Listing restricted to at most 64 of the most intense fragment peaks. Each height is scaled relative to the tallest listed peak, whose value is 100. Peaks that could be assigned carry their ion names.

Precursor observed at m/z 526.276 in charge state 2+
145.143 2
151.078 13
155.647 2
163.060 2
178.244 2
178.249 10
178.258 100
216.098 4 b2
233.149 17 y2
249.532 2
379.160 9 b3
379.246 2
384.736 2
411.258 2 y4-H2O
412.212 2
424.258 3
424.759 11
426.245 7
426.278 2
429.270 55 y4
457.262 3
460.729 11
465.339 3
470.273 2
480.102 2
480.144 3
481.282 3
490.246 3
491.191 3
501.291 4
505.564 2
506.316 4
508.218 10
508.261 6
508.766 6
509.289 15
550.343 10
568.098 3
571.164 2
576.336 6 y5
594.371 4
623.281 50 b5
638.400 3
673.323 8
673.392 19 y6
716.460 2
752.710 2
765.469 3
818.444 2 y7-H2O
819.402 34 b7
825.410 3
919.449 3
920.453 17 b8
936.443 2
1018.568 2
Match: SQYPFPVTL
P(correct): 99%
Explained intensity: 43% | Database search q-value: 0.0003 | Protein match: Rab GTPase-activating protein 1-like (RABGAP1L, Q5R372) | Protein positions: 162-170 | Residues whose order the peaks leave open: S1-Q2, P6-V7

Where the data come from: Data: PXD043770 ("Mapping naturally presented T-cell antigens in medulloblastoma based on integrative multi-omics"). Organism: Homo sapiens. Sample conditions: material: brain tumor tissue; clinical group: medulloblastoma; extract: HLA class I immunoprecipitation (W6/32). Measurement was carried out with no protease digestion. Fragmentation was carried out by CID, with Orbitrap Fusion Lumos as the instrument.